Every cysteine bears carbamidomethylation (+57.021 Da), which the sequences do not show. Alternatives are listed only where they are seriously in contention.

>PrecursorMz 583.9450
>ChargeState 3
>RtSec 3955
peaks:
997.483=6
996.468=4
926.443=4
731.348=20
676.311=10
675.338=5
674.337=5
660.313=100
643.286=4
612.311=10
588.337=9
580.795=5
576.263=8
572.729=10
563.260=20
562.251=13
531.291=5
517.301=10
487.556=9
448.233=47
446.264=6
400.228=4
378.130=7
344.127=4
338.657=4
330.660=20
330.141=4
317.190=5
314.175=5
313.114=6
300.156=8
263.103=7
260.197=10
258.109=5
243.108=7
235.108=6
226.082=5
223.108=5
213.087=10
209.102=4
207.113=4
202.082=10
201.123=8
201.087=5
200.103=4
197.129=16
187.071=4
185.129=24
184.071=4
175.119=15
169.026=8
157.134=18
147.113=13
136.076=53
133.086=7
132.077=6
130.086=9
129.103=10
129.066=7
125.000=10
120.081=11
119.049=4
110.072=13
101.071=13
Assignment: IADFNLSNQSPDMAAR
Probability correct: 0.50
Observed mass: 1748.813 Da
Fragment annotation:
| m/z | ion |
|---|---|
| 660.313 | y6 |
| 448.233 | y4 |
| 185.129 | b2 |
| 330.660 | y6^2 |
| 563.260 | y5 |
| 157.134 | a2 |
| 175.119 | y1 |
| 101.071 | imm Q |
| 120.081 | imm F |
| 300.156 | b3 |
| 317.190 | y3 |
| 330.141 | int SNQ |
| 344.127 | int PDM |
| 643.286 | y6-NH3 |

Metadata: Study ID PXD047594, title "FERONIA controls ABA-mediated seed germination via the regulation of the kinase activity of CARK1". The sample derives from Arabidopsis thaliana. Experimental condition: material: immunoprecipitated protein; extract: immunoprecipitation, tryptic digest. Proteins were digested with trypsin. The instrument in this experiment was Q Exactive HF; ions were fragmented by HCD.